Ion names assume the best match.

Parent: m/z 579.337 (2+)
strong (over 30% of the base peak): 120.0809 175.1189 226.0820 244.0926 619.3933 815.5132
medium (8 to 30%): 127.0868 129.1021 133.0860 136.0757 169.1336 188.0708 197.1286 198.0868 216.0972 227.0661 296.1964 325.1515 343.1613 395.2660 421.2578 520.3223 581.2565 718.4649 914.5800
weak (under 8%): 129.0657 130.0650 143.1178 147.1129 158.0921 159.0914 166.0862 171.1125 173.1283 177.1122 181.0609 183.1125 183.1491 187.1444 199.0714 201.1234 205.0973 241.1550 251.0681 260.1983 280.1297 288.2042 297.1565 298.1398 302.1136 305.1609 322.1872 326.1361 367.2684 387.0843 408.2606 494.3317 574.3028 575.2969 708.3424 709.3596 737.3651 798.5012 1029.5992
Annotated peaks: 120.0809 = imm. F; 158.0921 = y1-NH3+; 169.1336 = int VP-CO; 175.1189 = y1+; 197.1286 = int VP; 216.0972 = a2+; 226.0820 = b2-H2O+; 227.0661 = b2-NH3+; 244.0926 = b2+; 296.1964 = int VPV; 305.1609 = y2-NH3+; 322.1872 = y2+; 325.1515 = b3-H2O+; 326.1361 = b3-NH3+; 343.1613 = b3+; 395.2660 = int VPVV; 408.2606 = y7++; 421.2578 = y3+; 494.3317 = int PVVVV; 520.3223 = y4+; 619.3933 = y5+; 718.4649 = y6+; 815.5132 = y7+; 914.5800 = y8+; 1029.5992 = y9+
Candidates, best first:
1) QDVPVVVVFR 99%
Elemental formula: C54H88N14O14
Monoisotopic mass: 1156.6604 Da
Backbone bonds with an ion: 9 of 9
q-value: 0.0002
Protein: DNA-directed RNA polymerase subunit beta (PTSG_02289, F2U1S2)
Position in protein: 258-267
Organism: Salpingoeca rosetta
Observed mass: 1156.659 Da
Residues the ladder does not order: none

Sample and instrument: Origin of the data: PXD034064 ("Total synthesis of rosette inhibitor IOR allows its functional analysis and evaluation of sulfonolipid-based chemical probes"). Digestion was done with trypsin.